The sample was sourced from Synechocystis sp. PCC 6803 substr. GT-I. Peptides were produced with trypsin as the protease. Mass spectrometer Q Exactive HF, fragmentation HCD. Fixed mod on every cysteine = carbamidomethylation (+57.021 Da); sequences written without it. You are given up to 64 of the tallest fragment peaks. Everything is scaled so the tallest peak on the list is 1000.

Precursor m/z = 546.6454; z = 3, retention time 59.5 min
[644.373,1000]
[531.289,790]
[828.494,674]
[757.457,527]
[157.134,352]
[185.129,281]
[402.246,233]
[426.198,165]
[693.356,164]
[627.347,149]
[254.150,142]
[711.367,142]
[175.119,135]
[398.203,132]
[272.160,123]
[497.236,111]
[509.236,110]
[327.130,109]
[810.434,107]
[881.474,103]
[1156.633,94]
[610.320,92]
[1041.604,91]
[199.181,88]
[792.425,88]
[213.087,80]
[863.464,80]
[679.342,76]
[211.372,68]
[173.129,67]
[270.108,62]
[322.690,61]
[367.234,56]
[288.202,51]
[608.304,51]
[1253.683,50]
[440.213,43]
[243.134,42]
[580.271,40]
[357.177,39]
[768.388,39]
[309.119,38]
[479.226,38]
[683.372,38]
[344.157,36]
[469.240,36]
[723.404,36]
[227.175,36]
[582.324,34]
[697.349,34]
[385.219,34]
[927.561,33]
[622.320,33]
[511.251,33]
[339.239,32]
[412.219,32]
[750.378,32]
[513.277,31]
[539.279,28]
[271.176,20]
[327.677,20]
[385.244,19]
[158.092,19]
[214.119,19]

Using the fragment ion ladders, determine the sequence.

Precursor: m/z 546.6454; charge: 3+; neutral mass: 1636.914 Da.

The y ions, taken from the C-terminus, build up from water plus a proton (19.018):
y1 175.119: +156.101 = R
y2 288.202: +113.083 = L/I
y3 402.246: +114.044 = N
y4 531.289: +129.043 = E
y5 644.373: +113.084 = L/I
y6 757.457: +113.084 = L/I
y7 828.494: +71.037 = A
y8 927.561: +99.067 = V
y? 1041.604: +114.043 = a mass that would fit N, or G + G
y? 1156.633: +115.029 = a mass that would fit D
y? 1253.683: +97.050 = P
What remains between the final y ion and the whole peptide (MH+)? 384.24 = a gap (residues unknown)

The b series goes from the N-terminus, and its starting value is a proton (1.007):
b2 185.129: +184.122 = a gap that fits A + L/I (order open)
b3 272.160: +87.031 = S
b4 385.244: +113.084 = L/I
b? 711.367: +326.123 = a mass that would fit Y + Y
b? 810.434: +99.067 = V
b? 881.474: +71.040 = A

What the steps support is (184.122 Da)SLP(115.029 Da)(114.043 Da)VALLENLR; they leave the rest open. Each L may be isoleucine.

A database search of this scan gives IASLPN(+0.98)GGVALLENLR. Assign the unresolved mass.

184.122 = IA (calculated 184.121)
115.029 = N(+0.98) (calculated 115.027)
114.043 = GG (calculated 114.043)
Calculated mass 1636.915 Da; observed 1636.914 Da.

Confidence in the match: almost certain
Fragment annotation: 175.12 y1; 288.20 y2; 402.25 y3; 531.29 y4; 644.37 y5; 322.69 y5(2+); 757.46 y6; 828.49 y7; 927.56 y8; 1041.60 y10; 1156.63 y11; 1253.68 y12; 627.35 y12(2+); 185.13 b2; 272.16 b3; 385.24 b4; 711.37 b8; 810.43 b9; 881.47 b10; 158.09 y1-NH3; 271.18 y2-NH3; 385.22 y3-NH3; 513.28 y4-H2O; 254.15 b3-H2O; 367.23 b4-H2O; 693.36 b8-H2O; 792.43 b9-H2O; 863.46 b10-H2O; 157.13 a2; 683.37 a8; 199.18 internal LL-CO; 213.09 internal PN(+0.98); 214.12 internal GGV; 227.18 internal LL; 243.13 internal LE; 270.11 internal PN(+0.98)G; 327.13 internal PN(+0.98)GG; 357.18 internal LEN; 426.20 internal PN(+0.98)GGV; 497.24 internal PN(+0.98)GGVA